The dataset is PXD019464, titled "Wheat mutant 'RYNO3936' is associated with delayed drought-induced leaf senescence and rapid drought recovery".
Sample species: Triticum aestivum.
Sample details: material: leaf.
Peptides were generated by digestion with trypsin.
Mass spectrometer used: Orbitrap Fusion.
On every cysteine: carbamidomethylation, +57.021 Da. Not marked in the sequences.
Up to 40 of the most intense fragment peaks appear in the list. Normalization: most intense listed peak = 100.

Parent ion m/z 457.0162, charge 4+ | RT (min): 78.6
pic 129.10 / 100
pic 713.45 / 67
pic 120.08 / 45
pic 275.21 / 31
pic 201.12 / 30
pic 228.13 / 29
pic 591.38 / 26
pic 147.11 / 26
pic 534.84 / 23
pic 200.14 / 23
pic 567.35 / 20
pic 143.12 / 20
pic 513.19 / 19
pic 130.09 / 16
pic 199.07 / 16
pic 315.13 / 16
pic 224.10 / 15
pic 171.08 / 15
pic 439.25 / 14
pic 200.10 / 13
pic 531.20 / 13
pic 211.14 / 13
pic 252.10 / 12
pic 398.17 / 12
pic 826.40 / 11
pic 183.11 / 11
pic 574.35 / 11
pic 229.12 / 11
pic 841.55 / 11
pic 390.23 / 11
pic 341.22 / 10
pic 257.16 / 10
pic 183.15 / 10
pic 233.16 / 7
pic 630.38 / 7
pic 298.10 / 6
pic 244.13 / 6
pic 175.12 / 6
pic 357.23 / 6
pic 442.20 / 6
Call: ESAQDILNLKPLIDKK
Confidence in the match: very strong, 99%
Modifications: none | Mass error: +0.0 ppm | Bond coverage: 8 of 15 | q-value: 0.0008
Peak identities:
pic 129.10 / 100 [y(1)-H2O+]
pic 713.45 / 67 [y(6)+]
pic 120.08 / 45 [?]
pic 275.21 / 31 [y(2)+]
pic 201.12 / 30 [?]
pic 228.13 / 29 [?]
pic 591.38 / 26 [y(10)++]
pic 147.11 / 26 [y(1)+]
pic 534.84 / 23 [y(9)++]
pic 200.14 / 23 [?]
pic 567.35 / 20 [PLIDK internal]
pic 143.12 / 20 [?]
pic 513.19 / 19 [b(5)-H2O+]
pic 130.09 / 16 [y(1)-NH3+]
pic 199.07 / 16 [b(2)-H2O+]
pic 315.13 / 16 [AQD internal]
pic 224.10 / 15 [?]
pic 171.08 / 15 [?]
pic 439.25 / 14 [PLID internal]
pic 200.10 / 13 [?]
pic 531.20 / 13 [b(5)+]
pic 211.14 / 13 [?]
pic 252.10 / 12 [?]
pic 398.17 / 12 [b(4)-H2O+]
pic 826.40 / 11 [?]
pic 183.11 / 11 [?]
pic 574.35 / 11 [?]
pic 229.12 / 11 [?]
pic 841.55 / 11 [y(7)+]
pic 390.23 / 11 [y(3)+]
pic 341.22 / 10 [ILN internal]
pic 257.16 / 10 [?]
pic 183.15 / 10 [?]
pic 233.16 / 7 [?]
pic 630.38 / 7 [?]
pic 298.10 / 6 [?]
pic 244.13 / 6 [?]
pic 175.12 / 6 [?]
pic 357.23 / 6 [y(6)++]
pic 442.20 / 6 [?]